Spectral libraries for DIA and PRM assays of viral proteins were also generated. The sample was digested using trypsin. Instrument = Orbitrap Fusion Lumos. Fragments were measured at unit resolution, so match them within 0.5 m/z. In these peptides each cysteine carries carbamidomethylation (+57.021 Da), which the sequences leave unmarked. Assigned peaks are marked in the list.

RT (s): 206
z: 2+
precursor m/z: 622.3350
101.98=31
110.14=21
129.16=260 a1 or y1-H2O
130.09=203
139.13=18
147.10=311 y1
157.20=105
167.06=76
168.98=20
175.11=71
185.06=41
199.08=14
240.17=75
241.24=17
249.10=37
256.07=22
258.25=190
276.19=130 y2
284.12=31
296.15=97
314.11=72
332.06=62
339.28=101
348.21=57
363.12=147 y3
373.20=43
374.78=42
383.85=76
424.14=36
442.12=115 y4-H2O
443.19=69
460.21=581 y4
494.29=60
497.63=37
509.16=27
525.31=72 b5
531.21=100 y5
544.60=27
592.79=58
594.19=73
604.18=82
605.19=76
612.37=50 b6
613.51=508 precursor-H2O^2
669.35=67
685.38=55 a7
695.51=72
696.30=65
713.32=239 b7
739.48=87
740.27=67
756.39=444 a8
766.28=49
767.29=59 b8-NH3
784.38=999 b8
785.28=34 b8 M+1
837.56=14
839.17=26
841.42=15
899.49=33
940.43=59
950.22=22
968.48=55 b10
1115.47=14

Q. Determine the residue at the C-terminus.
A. The residue is lysine (K).

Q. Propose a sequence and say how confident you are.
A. RPASLSTAPSEK - high

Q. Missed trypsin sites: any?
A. Missed cleavages: none.

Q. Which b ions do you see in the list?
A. b5, b6, b7, b8 and b10.

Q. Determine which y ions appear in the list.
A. y1, y2, y3, y4 and y5.